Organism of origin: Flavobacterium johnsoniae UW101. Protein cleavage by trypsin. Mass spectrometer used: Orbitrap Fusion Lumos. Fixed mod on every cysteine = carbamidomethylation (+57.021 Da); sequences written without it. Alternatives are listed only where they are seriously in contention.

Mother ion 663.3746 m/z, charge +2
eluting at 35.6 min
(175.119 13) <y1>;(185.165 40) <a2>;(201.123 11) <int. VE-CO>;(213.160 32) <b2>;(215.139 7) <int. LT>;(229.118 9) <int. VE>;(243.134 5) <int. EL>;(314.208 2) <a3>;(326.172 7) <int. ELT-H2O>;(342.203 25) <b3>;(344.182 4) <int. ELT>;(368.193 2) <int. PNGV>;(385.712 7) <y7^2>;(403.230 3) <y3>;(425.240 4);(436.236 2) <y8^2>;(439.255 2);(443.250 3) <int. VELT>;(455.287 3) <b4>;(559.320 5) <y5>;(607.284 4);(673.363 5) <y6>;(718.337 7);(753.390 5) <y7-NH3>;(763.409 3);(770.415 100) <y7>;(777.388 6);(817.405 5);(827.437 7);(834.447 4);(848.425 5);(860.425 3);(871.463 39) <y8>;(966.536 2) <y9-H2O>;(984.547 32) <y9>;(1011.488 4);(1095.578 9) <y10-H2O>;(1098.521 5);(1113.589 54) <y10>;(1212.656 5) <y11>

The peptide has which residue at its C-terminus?
Arginine [R].

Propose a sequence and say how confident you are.
  IVELTPNGVIDR [almost certain]

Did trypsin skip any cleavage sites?
None.

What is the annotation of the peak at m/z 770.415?
m/z 770.415 is assigned as y7, that is, the last 7 residues (PNGVIDR), charge 1+.

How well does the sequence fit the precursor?
The calculated value is m/z 663.3748, and the resulting error is -0.3 ppm.